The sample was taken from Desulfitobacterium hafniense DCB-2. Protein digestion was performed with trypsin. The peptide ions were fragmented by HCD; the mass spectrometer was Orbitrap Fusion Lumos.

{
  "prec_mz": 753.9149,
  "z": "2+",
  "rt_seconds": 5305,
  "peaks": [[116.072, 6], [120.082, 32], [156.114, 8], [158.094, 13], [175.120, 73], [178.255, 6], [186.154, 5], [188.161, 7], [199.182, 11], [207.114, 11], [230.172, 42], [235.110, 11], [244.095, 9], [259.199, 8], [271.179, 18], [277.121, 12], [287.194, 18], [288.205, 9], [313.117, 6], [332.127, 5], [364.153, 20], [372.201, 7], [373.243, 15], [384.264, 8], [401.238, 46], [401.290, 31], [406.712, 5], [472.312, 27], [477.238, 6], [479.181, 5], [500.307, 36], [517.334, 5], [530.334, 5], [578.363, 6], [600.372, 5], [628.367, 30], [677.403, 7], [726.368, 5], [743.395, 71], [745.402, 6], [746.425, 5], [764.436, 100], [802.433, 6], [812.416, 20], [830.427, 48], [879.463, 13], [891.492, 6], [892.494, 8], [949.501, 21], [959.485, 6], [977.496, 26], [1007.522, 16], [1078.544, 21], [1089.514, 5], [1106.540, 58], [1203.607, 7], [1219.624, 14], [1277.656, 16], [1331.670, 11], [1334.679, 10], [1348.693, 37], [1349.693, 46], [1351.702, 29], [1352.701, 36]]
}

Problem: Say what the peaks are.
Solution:
y1 +R: 175.120
y2 +I: 288.205
y3 +L: 401.290
y4 +E: 530.334
y5 +F: 677.403
y6 +S: 764.436
y7 +D: 879.463
y8 +Q: 1007.522
b1 +[+229.1629]-G: 287.194
b2 +N: 401.238
b3 +V: 500.307
b4 +Q: 628.367
b5 +D: 743.395
b6 +S: 830.427
b7 +F: 977.496
b8 +E: 1106.540
b9 +L: 1219.624
y1-NH3: 158.094
y2-NH3: 271.179
y3-NH3: 384.264
y6-H2O: 746.425
y10-NH3: 1203.607
b5-NH3: 726.368
b6-H2O: 812.416
b7-H2O: 959.485
b8-NH3: 1089.514
a1: 259.199
a2: 373.243
a3: 472.312
a4: 600.372
a6: 802.433
a7: 949.501
a8: 1078.544
parent-NH3^2+: 745.402
int SF-CO: 207.114
int SF: 235.110
int QD: 244.095
int FE: 277.121
int SFE: 364.153
int SFEL: 477.238
int DSFE: 479.181
immonium F: 120.082
tag ion: 230.172

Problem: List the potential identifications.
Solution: {"[+229.1629]-GNVQDSFELIR": "99%"}